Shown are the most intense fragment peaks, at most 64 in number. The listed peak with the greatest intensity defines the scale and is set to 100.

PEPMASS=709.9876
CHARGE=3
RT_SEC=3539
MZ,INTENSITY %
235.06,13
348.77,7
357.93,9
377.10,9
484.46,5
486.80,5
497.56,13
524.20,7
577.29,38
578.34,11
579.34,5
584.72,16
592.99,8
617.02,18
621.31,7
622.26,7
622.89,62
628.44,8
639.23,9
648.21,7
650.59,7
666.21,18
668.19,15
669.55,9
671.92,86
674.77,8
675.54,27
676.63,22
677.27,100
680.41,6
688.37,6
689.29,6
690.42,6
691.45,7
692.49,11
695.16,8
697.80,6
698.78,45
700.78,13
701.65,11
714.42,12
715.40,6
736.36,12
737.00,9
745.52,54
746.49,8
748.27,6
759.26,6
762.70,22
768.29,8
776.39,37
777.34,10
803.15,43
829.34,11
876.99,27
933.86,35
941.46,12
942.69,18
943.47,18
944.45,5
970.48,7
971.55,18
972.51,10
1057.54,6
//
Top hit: DFNFDHPAFAHDHPFASR 99%
Modifications: none
Chemical formula: C98H126N28O27
Monoisotopic mass: 2126.9347 Da
Mass error: +2.9 ppm
Matched intensity: 60%
From protein: Uncharacterized protein (BAE27_10560, A0A1E7YLE7)
Position in protein: 27-44
Observed mass: 2126.941 Da
Order not fixed by the main ion series: F2-N3, F9-H11, P14-R18
Peak identities: 577.29 [y(5)], 714.42 [y(6)], 357.93 [y(6)^2+], 829.34 [y(7)], 592.99 [y(10)^2+], 628.44 [y(11)^2+], 677.27 [y(12)^2+], 745.52 [y(13)^2+], 497.56 [y(13)^3+], 803.15 [y(14)^2+], 671.92 [y(17)^3+], 377.10 [b(3)], 524.20 [b(4)], 639.23 [b(5)], 650.59 [b(11)^2+], 736.36 [y(13)-H2O^2+], 621.31 [b(5)-H2O], 759.26 [b(6)-NH3], 698.78 [b(12)-H2O^2+], 235.06 [a(2)], 748.27 [a(6)], 622.89 [y(16)^3+ or b(16)^3+], 776.39 [b(6) or b(13)^2+], 933.86 [b(16)^2+ or y(16)^2+], 578.34 [y(5) isotope], 715.40 [y(6) isotope]

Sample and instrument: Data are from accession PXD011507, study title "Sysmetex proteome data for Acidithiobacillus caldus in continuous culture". Species of origin: Acidithiobacillus caldus. Recorded for this sample: strain: DSM 8584; genome: GCF_000175575.2; setting: axenic continuous culture, 38 °C; medium: Mackintosh basal salt medium with 5 mM potassium tetrathionate, pH 2.0. The protease used was trypsin. Peptides were fragmented with CID and the spectra were recorded on LTQ Orbitrap Elite. The fragment scans are low resolution (about ±0.5 m/z).